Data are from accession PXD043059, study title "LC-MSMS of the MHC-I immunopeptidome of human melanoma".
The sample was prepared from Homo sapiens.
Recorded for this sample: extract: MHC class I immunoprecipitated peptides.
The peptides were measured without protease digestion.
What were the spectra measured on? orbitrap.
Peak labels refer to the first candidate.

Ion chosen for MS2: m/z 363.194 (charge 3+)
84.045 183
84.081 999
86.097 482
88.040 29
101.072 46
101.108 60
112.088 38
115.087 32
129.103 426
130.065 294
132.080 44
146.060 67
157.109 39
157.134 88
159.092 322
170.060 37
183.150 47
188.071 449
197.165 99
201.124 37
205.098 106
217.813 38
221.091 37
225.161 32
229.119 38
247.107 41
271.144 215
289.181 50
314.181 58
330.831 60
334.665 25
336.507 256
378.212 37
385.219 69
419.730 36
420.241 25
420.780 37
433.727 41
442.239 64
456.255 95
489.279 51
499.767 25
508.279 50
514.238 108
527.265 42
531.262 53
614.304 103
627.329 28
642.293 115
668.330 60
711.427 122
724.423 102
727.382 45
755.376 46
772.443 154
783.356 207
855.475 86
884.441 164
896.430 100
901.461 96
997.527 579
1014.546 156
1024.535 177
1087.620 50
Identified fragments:
y1 205.098
b6^2+ 314.181
b7^2+ 378.212
b8^2+ 442.239
b2-NH3 225.161
b8-NH3^2+ 433.727
a1 101.108
imm(Q-NH3) 84.045
imm(K-NH3) 84.081
imm(L/I) 86.097
imm(D) 88.040
imm(Q) 101.072
imm(R-NH3) 112.088
imm(W) 159.092
Plausible peptides:
1. KLDGGRQQW: 0.90
Share of listed intensity explained: 32%
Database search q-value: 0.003
Protein match: Beta-2-syntrophin (SNTB2, Q13425)
Organism: Homo sapiens
Measured neutral mass: 1086.560 Da